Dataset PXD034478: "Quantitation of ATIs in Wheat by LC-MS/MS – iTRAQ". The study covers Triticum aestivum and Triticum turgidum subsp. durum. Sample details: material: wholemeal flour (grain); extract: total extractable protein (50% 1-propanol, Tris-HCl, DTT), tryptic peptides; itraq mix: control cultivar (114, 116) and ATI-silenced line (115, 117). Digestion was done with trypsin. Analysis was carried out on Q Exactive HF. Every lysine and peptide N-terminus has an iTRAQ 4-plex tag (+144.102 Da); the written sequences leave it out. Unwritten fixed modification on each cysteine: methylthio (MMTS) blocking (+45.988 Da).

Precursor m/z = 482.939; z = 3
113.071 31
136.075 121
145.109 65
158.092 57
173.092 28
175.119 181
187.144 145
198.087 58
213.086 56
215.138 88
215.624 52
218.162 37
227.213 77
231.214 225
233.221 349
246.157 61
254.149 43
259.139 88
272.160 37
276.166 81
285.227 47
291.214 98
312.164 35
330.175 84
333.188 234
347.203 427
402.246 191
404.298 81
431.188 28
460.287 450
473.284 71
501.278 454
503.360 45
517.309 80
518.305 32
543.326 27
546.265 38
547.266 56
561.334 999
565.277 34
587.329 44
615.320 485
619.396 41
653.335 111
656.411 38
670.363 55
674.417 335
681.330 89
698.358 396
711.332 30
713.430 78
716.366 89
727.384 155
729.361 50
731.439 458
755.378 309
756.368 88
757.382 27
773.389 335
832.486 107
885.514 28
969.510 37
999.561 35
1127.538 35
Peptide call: TSPANTGLTLATR
Estimated confidence: 99%
Could also be: none close
Chemical formula: C58[13C]3H107N18[15N]O21
Monoisotopic mass: 1445.7960 Da
Matched intensity: 76%
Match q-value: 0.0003
Measured neutral mass: 1445.795 Da
Residues the ladder does not order: P3-A4
What each peak is: 175.119 y(1), 276.166 y(2), 347.203 y(3), 460.287 y(4), 561.334 y(5), 674.417 y(6), 731.439 y(7), 832.486 y(8), 246.157 b(1), 333.188 b(2), 501.278 b(4), 615.320 b(5), 716.366 b(6), 773.389 b(7), 158.092 y(1)-NH3, 259.139 y(2)-NH3, 330.175 y(3)-NH3, 543.326 y(5)-H2O, 656.411 y(6)-H2O, 713.430 y(7)-H2O, 999.561 y(10)-H2O, 698.358 b(6)-H2O, 755.378 b(7)-H2O, 756.368 b(7)-NH3, 969.510 b(9)-H2O, 218.162 a(1), 402.246 a(3), 473.284 a(4), 587.329 a(5), 173.092 internal-AT, 187.144 internal-LT-CO, 215.138 internal-LT, 254.149 internal-TGL-H2O, 272.160 internal-TGL, 145.109 cleaved tag